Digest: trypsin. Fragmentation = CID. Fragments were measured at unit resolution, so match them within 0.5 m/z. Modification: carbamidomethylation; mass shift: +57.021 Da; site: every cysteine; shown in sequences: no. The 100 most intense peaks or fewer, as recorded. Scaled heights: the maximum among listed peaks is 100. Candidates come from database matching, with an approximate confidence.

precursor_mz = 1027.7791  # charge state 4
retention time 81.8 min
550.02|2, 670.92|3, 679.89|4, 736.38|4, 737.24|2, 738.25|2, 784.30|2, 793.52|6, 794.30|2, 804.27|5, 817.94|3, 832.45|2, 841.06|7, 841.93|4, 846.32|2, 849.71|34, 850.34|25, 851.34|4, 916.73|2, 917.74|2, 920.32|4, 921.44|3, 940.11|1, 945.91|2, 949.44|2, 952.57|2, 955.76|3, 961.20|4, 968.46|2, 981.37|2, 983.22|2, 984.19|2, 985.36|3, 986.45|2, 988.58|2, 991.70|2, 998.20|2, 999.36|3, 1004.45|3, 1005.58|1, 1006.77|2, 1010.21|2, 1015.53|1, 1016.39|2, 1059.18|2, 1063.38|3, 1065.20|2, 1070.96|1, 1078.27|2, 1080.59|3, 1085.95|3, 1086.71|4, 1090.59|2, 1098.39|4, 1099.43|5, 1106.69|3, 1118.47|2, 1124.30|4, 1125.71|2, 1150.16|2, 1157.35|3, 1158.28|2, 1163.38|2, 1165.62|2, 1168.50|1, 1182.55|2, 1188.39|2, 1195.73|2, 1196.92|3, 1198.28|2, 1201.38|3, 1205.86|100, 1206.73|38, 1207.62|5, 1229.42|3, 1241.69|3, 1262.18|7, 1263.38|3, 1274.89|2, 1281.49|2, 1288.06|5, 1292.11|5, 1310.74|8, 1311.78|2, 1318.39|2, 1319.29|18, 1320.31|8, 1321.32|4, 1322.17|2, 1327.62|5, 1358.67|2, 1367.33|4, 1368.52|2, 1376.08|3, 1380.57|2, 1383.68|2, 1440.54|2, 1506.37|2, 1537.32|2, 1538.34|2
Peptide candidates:
1. HLEGM[Oxidation]SDQAIMELNLPTGIPIVYELDQNLKPTKPMR | good
Molecular formula: C180H295N47O56S3; Monoisotopic mass: 4107.0843 Da; Mass error: +0.7 ppm; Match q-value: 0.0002; Measured neutral mass: 4107.087 Da; Residues whose order the peaks leave open: H1-A9, E12-L13, N14-L15, G18-L25, D26-R36
Assignments: 1327.62: y11; 1106.69: y19++; 1157.35: y20++; 1205.86: y21++; 1319.29: y23++; 985.36: b9; 1098.39: b10; 1229.42: b11; 849.71: b15++; 986.45: b9 isotope